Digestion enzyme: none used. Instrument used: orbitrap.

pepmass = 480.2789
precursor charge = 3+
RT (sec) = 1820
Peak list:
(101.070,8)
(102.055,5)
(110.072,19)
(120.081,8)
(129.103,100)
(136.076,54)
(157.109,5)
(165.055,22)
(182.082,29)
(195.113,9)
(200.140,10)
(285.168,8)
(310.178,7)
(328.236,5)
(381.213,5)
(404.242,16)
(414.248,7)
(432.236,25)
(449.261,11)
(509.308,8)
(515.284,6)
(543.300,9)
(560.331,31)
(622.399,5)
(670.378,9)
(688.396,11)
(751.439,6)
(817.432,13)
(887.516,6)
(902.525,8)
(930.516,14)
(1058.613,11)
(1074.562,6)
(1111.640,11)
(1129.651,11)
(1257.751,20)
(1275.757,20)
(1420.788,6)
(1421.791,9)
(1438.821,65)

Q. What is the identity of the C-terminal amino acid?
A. Y, that is, tyrosine.

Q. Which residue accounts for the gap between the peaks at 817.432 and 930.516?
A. The spacing of 113.084 matches leucine or isoleucine (L/I), whose residue mass is 113.084.

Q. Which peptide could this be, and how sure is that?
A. RQFKQELKAKY
Probability correct: 99%

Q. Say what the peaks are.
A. 101.070 [imm(Q)], 102.055 [imm(E)], 120.081 [imm(F)], 136.076 [imm(Y)], 182.082 [y(1)], 200.140 [int(KA)], 285.168 [b(2)], 310.178 [y(2)], 328.236 [int(KAK)], 381.213 [y(3)], 404.242 [a(3)], 432.236 [b(3)], 509.308 [y(4)], 543.300 [b(4)-NH3], 560.331 [b(4)], 622.399 [y(5)], 670.378 [b(5)-H2O], 688.396 [b(5)], 751.439 [y(6)], 817.432 [b(6)], 902.525 [a(7)], 930.516 [b(7)], 1058.613 [b(8)], 1111.640 [b(9)-H2O], 1129.651 [b(9)], 1257.751 [b(10)], 1438.821 [parent]

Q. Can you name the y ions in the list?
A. y1, y2, y3, y4, y5 and y6.